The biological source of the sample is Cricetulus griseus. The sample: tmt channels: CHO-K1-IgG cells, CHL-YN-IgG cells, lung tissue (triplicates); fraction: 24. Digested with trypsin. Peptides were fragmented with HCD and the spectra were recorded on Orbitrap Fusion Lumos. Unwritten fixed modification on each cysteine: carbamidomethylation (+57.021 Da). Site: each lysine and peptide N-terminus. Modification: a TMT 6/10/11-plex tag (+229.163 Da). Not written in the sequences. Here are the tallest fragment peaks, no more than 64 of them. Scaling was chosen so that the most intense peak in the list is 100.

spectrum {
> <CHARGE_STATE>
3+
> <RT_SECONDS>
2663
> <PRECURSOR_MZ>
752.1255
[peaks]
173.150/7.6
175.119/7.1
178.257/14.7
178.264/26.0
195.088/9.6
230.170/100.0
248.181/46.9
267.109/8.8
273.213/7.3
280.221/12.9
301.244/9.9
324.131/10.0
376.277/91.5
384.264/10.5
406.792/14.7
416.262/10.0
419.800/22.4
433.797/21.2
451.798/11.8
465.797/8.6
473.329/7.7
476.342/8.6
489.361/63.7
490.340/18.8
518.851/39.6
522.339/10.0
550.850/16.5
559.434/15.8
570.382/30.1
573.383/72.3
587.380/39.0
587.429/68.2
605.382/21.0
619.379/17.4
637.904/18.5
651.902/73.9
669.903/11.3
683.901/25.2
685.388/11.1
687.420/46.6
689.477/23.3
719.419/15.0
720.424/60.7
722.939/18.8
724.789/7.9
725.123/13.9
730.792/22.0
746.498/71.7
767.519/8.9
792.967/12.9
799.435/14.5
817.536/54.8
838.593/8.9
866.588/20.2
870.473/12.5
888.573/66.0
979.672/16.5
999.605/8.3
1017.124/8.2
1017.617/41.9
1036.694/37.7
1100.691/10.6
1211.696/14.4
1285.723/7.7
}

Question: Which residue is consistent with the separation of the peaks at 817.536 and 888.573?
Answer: The residue mass of alanine (A) is 71.037, which matches the gap of 71.037.

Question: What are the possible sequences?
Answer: KPM[Oxidation]VLGHEAAGTVIK (99%)

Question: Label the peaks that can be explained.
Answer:
230.17: tag ion
324.13: internal-GHE
376.28: y(1)
416.26: b(3)²⁺
465.80: b(4)²⁺
489.36: y(2)
522.34: b(5)²⁺
550.85: b(6)²⁺
559.43: a(1)
587.43: b(1)
619.38: b(7)²⁺
683.90: b(8)²⁺
689.48: y(4)
719.42: b(9)²⁺
730.79: precursor-CH4SO³⁺
746.50: y(5)
767.52: b(3)-CH4SO
817.54: y(6)
866.59: b(4)-CH4SO
888.57: y(7)
979.67: b(5)-CH4SO
999.61: y(8)-H2O
1017.62: y(8)
1036.69: b(6)-CH4SO
1100.69: b(6)
1211.70: y(10)

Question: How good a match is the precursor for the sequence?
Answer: Taking 752.1235 as the calculated m/z, the error equals +2.6 ppm.

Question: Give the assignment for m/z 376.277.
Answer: The peak at m/z 376.277 belongs to y(1), i.e. the last residue (K), charge 1+.

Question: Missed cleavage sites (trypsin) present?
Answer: Zero.

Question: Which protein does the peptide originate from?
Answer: Sorbitol dehydrogenase (Sord, G3H0S4), residues 64 to 78 (shared; other genes: 1).